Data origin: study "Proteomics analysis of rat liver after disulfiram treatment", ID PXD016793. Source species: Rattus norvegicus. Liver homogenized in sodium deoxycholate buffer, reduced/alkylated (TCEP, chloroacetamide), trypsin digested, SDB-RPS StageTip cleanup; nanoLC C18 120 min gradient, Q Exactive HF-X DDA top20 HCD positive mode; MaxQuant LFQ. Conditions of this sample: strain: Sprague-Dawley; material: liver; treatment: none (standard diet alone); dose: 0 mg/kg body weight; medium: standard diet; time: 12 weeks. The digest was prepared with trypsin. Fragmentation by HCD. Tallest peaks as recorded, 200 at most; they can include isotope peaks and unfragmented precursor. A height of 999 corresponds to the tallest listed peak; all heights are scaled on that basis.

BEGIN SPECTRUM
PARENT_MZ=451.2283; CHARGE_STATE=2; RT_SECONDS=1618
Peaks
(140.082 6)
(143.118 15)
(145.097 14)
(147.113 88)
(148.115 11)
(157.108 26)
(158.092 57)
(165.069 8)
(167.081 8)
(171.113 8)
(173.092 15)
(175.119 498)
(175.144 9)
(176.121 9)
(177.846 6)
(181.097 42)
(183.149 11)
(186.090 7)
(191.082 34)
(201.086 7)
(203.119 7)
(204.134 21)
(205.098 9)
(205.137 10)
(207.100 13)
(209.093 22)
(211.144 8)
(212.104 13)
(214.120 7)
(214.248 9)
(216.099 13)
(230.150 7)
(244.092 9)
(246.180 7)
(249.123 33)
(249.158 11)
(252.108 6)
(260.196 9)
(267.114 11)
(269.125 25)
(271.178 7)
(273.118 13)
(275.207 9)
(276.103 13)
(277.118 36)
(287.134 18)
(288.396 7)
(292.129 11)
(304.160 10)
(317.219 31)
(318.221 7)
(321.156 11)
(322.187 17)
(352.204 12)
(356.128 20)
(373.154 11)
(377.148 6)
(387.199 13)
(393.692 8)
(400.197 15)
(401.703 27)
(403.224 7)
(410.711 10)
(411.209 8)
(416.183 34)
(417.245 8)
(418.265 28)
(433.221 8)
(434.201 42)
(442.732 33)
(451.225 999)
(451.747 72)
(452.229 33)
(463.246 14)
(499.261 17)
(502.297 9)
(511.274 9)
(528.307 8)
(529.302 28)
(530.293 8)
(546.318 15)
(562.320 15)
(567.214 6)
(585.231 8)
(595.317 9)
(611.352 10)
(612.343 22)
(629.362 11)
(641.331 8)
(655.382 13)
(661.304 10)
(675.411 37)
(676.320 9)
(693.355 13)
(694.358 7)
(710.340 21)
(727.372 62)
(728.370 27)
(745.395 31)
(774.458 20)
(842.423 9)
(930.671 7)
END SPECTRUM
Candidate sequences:
#1 [Glu->pyro-Glu]-EPM[Oxidation]QTGIK - 0.70
#2 something unlisted - 0.30
Assignments:
  147.113 y1
  260.196 y2
  317.219 y3
  418.265 y4
  546.318 y5
  693.355 y6
  209.093 b2
  356.128 b3
  585.231 b5
  528.307 y5-H2O
  529.302 y5-NH3
  629.362 y6-CH4SO
  676.320 y6-NH3
  387.199 y7-NH3++
  191.082 b2-H2O
  292.129 b3-CH4SO
  567.214 b5-H2O
  181.097 a2
  451.225 p++
  148.115 y1 M+1
  318.221 y3 M+1
  694.358 y6 M+1